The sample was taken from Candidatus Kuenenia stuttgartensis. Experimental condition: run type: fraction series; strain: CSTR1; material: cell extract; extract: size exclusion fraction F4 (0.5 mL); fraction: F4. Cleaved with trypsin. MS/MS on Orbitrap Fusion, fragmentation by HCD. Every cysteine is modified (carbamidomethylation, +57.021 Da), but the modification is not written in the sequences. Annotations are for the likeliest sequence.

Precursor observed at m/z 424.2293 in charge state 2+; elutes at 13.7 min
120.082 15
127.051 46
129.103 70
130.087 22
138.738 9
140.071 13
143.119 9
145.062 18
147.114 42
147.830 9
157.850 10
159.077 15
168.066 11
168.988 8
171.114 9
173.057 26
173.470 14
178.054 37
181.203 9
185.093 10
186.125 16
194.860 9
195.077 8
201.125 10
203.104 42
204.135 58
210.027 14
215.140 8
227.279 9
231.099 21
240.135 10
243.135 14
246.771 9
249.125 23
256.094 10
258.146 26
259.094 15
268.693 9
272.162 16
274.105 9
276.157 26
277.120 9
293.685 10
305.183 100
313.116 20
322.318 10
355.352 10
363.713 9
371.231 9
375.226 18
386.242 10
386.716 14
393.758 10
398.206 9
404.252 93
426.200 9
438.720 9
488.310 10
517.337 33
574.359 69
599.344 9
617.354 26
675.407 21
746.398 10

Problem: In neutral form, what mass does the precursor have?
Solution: The neutral mass is 846.444 Da, from (m/z − 1.00728) × 2.

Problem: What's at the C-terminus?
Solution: It is lysine (K).

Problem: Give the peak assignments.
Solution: y1-H2O 129.103 | y1-NH3 130.087 | int GI-CO 143.119 | a2 145.062 | y1 147.114 | int TG 159.077 | int GI 171.114 | b2 173.057 | y2-H2O 186.125 | int VT 201.125 | y2 204.135 | int VTG-H2O 240.135 | b3-H2O 256.094 | int VTG 258.146 | int TGI 272.162 | b3 274.105 | y3 305.183 | b4-H2O 313.116 | int TGIV 371.231 | y4-H2O 386.242 | y8-H2O(2+) 386.716 | y4 404.252 | b5-H2O 426.200 | y5 517.337 | y6 574.359 | y7 675.407

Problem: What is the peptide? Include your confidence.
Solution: GDTGIVTGK
Conf.: 0.99
Could also be: nothing close
Apparently also in the isolation window: TEELVEK, 2+, precursor 424.22. Ions: b2 231.099 | y2 276.157 | y3 375.226 | y4 488.310 | y5 617.354 | y6 746.398